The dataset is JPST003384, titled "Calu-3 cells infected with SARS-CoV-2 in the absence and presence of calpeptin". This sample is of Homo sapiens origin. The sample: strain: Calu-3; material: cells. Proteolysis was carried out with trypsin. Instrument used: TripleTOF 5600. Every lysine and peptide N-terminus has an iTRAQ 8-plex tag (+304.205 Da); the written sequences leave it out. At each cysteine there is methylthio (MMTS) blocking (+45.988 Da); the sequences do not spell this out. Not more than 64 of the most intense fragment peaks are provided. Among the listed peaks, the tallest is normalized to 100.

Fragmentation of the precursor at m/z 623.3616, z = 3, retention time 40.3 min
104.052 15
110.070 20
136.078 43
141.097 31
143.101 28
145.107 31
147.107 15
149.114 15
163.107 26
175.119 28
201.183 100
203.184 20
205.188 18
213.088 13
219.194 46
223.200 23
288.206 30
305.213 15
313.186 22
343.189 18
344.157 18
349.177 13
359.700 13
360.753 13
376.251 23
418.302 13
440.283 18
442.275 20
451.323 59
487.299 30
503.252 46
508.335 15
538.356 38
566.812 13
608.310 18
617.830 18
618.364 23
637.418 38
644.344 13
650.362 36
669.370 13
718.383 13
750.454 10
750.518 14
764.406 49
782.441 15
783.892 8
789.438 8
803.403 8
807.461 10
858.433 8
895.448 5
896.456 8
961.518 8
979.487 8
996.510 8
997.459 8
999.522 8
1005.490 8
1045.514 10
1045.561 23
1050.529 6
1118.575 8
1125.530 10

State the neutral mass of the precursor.
Neutral mass: 1867.063 Da; formula: (m/z − 1.00728) × 3.

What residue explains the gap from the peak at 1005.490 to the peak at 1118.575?
A difference of 113.085 is observed; it matches leucine or isoleucine (L/I), residue mass 113.084.

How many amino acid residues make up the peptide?
It has 11 residues.

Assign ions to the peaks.
110.070 is H immonium, 305.213 is tag ion, 359.700 is b3(2+), 442.275 is b1, 451.323 is y1, 503.252 is b6(2+), 538.356 is y2, 637.418 is y3, 718.383 is b3, 1005.490 is b6, 1118.575 is b7

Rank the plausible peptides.
HFEATDILVSK (0.99)